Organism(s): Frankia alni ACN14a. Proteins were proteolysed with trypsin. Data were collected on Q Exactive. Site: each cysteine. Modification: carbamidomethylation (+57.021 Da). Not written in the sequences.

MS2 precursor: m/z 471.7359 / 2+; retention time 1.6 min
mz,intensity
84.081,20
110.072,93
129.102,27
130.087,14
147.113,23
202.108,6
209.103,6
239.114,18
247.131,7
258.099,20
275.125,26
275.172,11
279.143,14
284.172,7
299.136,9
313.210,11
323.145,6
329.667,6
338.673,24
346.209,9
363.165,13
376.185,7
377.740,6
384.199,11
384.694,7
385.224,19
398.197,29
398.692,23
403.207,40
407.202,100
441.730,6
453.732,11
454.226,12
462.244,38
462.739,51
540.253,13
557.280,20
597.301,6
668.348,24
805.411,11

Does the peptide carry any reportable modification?
None to report.

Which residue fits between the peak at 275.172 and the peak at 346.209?
A difference of 71.037 is observed; it matches alanine (A), residue mass 71.037.

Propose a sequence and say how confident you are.
HHANHAGAK - near certain

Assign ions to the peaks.
- immonium K-NH3, 84.081
- immonium H, 110.072
- y1-H2O, 129.102
- y1-NH3, 130.087
- y1, 147.113
- int. HA, 209.103
- a2, 247.131
- b2, 275.125
- y3, 275.172
- b5^2, 299.136
- int. HAN, 323.145
- y4, 346.209
- b7^2, 363.165
- y8^2, 403.207
- y7, 668.348
- y8, 805.411